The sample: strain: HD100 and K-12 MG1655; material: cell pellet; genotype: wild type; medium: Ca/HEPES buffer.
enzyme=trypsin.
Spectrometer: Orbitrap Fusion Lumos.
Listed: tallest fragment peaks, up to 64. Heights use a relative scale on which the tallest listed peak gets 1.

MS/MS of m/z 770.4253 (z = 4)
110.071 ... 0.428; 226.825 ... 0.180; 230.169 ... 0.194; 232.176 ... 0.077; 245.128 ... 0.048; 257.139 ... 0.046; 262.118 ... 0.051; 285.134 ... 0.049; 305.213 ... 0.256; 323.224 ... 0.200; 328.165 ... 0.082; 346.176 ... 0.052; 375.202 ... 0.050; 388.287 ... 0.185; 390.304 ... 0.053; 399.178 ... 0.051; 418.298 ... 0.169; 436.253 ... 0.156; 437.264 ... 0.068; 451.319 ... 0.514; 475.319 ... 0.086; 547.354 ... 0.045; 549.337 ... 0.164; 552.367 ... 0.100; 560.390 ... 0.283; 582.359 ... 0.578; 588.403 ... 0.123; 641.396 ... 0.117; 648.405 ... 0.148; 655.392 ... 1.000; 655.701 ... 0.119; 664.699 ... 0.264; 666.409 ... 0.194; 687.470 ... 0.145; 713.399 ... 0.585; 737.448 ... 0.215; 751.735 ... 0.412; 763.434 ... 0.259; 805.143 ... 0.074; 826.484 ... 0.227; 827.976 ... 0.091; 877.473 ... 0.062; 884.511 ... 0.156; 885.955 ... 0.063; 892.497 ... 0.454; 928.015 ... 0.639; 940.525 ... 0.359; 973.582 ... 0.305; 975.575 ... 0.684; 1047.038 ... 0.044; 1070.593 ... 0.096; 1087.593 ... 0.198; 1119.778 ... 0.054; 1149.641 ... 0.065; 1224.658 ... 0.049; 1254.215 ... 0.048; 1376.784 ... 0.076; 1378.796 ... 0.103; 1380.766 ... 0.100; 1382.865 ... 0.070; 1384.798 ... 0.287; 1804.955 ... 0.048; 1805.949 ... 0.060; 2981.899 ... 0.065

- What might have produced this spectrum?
  [+304.2071]-MLVDNK[+304.2071]PFTEAHFNLMMK[+304.2071]
Posterior probability: 99%
Other possibilities: nothing close

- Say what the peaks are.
  110.07,Imm-H
245.13,internal-PF
257.14,internal-HF-CO
262.12,internal-FN
285.13,internal-HF
305.21,tag ion
328.17,internal-PFT-H2O
346.18,internal-PFT
375.20,internal-FNL
399.18,internal-HFN
436.25,b1
451.32,y1
547.35,internal-NK[+304.2071]
549.34,b2
582.36,y2
648.41,b3
655.39,b6^2
664.70,b12^3
713.40,y3
751.74,b14^3
763.43,b4
826.48,y4
827.98,b9^2
877.47,b5
892.50,b10^2
928.02,b11^2
940.53,y5
1087.59,y6
1224.66,y7